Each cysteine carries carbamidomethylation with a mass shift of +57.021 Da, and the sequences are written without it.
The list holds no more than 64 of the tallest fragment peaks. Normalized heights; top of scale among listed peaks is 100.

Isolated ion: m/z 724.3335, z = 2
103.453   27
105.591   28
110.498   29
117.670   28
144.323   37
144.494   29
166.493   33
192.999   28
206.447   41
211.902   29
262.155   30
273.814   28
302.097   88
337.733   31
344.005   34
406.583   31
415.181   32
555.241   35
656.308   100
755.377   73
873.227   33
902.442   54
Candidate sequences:
1) DGELMFVHSAEGR (0.90)
Modifications: none; Formula: C61H94N18O21S; Theoretical neutral mass: 1446.6562 Da; Backbone bonds with an ion: 5 of 12; Precursor neutral mass: 1446.652 Da; Residues the ladder does not order: D1-E3, H8-R13
Assigned peaks: 656.31 y6, 302.10 b3, 755.38 y7, 902.44 y8, 415.18 b4

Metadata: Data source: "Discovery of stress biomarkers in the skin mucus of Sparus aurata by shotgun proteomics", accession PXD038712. The sample material stems from Sparus aurata. Experimental condition: material: skin mucus; treatment: hypoxia. Digestion enzyme: trypsin. MS instrument: Q Exactive.